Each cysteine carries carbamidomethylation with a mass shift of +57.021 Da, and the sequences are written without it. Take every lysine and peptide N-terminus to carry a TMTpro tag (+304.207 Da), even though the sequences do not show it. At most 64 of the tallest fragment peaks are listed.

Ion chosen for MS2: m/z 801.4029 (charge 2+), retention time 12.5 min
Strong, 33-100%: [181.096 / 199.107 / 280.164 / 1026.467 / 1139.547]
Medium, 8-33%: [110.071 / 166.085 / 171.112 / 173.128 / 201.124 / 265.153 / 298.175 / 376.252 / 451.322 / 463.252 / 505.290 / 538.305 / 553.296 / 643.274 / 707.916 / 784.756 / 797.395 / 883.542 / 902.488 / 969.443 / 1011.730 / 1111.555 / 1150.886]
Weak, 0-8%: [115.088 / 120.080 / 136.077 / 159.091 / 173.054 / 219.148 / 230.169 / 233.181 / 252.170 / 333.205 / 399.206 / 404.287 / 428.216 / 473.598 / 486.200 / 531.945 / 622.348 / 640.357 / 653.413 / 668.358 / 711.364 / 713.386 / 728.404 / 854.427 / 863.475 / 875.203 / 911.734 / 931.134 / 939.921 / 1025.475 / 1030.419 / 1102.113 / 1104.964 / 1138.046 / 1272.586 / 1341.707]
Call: AEYEGDGIPTVF
Probability: 99%
Chemical formula: C67[13C]7H109N13[15N]2O24
Bonds covered: 10 of 11
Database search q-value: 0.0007
Neutral mass: 1600.791 Da
Cleavage: one end was not made by the enzyme
Assigned peaks:
166.085	y1 +F
265.153	y2 +V
463.252	y4 +PT
376.252	b1 +A
505.290	b2 +E
668.358	b3 +Y
797.395	b4 +E
854.427	b5 +G
969.443	b6 +D
1026.467	b7 +G
1139.547	b8 +I
640.357	a3
1111.555	a8
280.164	internal PTV-H2O
298.175	internal PTV
120.080	immonium F
136.077	immonium Y

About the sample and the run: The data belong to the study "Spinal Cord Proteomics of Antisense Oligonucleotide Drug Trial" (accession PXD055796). Sample from Homo sapiens. The sample: run type: fraction series; material: spinal cord tissue; extract: high-pH reversed-phase peptide fraction; fraction: 49. The protease used was trypsin. The mass spectrometer used was Orbitrap Astral, with HCD as the fragmentation method.